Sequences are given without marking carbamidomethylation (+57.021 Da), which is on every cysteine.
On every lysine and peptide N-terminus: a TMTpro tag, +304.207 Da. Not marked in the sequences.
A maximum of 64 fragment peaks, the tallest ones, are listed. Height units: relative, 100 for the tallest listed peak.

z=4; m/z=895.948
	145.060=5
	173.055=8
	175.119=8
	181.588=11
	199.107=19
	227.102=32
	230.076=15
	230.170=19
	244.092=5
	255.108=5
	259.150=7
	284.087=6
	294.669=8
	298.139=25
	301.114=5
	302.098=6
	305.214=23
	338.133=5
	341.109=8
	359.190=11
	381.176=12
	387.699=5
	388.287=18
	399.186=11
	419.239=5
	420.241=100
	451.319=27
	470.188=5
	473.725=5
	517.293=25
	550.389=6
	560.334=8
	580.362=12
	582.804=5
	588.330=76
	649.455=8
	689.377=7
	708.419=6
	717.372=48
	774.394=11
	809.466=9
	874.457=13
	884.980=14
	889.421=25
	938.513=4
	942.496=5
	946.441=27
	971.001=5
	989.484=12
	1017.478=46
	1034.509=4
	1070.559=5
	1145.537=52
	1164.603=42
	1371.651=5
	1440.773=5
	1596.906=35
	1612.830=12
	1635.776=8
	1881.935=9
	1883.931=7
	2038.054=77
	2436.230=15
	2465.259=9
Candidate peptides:
1. DPAEGN(deam)GAQPEATPGDGDKPEETQEK [0.99]
Intensity explained: 81% | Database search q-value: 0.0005 | Measured neutral mass: 3579.763 Da | Residues the ladder does not order: P10-T13, G17-D18, P20-E21
Interpreted peaks:
145.060 → int GN(deam)-CO
173.055 → int GN(deam)
199.107 → int TP
227.102 → int PE
230.076 → int GN(deam)G
244.092 → int N(deam)GA
284.087 → int EGN(deam)-H2O
298.139 → int PAE
301.114 → int GN(deam)GA
302.098 → int EGN(deam)
305.214 → whole tag
399.186 → int PEAT
420.241 → b1
451.319 → y1
470.188 → int PAEGN(deam)
517.293 → b2
560.334 → a3
580.362 → y2
582.804 → y7(2+)
588.330 → b3
689.377 → a4
708.419 → y3
717.372 → b4
774.394 → b5
809.466 → y4
874.457 → int PGDGDK
884.980 → y10(2+)
889.421 → b6
938.513 → y5
942.496 → y11(2+)
946.441 → b7
971.001 → y12(2+)
989.484 → a8
1017.478 → b8
1145.537 → b9
1164.603 → y7
1596.906 → y8
2038.054 → y13
2436.230 → y17

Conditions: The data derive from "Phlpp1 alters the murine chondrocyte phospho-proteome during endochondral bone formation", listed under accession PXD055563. Material from Mus musculus was analysed. Conditions of this sample: material: chondrocytes; extract: total protein (unenriched); fraction: 05. Digestion protease: trypsin. MS/MS acquired on Orbitrap Fusion Lumos.